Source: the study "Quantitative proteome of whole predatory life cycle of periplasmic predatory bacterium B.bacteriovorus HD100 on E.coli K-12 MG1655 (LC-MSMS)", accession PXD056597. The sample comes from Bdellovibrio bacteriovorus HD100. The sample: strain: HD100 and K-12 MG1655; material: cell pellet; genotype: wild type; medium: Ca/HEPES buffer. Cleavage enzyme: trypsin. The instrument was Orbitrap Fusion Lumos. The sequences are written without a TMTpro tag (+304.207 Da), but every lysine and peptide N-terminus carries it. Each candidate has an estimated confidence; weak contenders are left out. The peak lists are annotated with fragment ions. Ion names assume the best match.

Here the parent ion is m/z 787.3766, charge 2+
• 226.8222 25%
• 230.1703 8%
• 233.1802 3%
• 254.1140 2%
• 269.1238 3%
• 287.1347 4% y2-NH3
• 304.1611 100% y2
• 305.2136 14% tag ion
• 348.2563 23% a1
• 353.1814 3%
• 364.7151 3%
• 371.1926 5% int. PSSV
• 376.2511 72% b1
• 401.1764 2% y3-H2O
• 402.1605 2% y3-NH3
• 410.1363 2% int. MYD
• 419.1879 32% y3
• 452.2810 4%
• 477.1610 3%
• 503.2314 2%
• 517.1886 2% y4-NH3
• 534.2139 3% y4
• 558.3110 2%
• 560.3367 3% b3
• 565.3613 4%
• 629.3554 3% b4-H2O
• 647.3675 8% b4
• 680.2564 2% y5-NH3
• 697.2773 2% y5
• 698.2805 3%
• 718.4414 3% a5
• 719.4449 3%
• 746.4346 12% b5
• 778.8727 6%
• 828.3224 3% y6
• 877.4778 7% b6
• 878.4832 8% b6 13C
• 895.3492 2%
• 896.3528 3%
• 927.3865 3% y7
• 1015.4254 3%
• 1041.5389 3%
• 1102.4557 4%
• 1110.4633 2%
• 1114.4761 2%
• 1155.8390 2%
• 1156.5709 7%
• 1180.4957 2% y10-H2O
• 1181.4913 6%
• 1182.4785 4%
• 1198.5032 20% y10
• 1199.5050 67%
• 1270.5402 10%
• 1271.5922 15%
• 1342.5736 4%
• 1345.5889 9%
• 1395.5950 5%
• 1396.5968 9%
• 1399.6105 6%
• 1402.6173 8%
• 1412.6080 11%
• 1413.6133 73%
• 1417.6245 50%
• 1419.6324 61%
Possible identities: {"APSSVMYDDER": 0.99}
Mass error: -1.8 ppm; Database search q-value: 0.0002; Taxon: Bdellovibrio bacteriovorus; Stretches of unproven order: P2-S3, E10-R11